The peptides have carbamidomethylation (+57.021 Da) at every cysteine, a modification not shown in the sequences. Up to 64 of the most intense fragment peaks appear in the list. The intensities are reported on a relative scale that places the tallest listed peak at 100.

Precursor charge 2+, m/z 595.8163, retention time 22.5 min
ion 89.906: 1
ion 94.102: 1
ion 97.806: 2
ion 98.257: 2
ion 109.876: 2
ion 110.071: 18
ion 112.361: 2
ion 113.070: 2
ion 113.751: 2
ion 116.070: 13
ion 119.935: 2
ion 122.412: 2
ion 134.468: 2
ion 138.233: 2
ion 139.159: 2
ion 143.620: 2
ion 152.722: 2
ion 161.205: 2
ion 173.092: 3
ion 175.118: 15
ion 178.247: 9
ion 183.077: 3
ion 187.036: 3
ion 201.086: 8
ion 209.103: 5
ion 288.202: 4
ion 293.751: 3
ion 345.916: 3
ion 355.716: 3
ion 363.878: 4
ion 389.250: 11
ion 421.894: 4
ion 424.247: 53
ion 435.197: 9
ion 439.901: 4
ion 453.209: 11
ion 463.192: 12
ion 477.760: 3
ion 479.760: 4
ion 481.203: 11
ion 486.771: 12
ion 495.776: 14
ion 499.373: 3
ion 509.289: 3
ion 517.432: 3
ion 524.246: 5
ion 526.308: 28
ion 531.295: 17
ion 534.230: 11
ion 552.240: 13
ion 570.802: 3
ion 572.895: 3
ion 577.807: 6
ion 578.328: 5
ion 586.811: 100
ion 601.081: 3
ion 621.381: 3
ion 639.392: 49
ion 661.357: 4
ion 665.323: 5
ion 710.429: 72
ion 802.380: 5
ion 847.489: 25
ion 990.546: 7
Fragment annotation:
mz,ion
175.118,y1 +R
288.202,y2 +L
389.250,y3 +T
526.308,y4 +H
639.392,y5 +L
710.429,y6 +A
355.716,y6++
847.489,y7 +H
424.247,y7++
990.546,y8 +E(+14.02)
495.776,y8++
531.295,y9++ +A
201.086,b2 +EA
481.203,b4 +E(+14.02)H
552.240,b5 +A
665.323,b6 +L
802.380,b7 +H
621.381,y5-H2O
486.771,y8-H2O++
183.077,b2-H2O
463.192,b4-H2O
534.230,b5-H2O
173.092,a2
453.209,a4
524.246,a5
586.811,p-H2O++
209.103,int HA
110.071,Imm-H
Candidate peptides: {"EAE(+14.02)HALHTLR": "90%"}
Theoretical neutral mass: 1189.6204 Da
Error: -1.9 ppm
Matched intensity: 81%
Cleavages seen: 9 of 9
Order not shown by the fragments: none

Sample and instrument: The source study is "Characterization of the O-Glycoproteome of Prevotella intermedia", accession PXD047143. The sample was obtained from Prevotella intermedia ATCC 25611 = DSM 20706. The sample was digested using trypsin. Measurements were performed with Orbitrap Fusion Lumos as the instrument.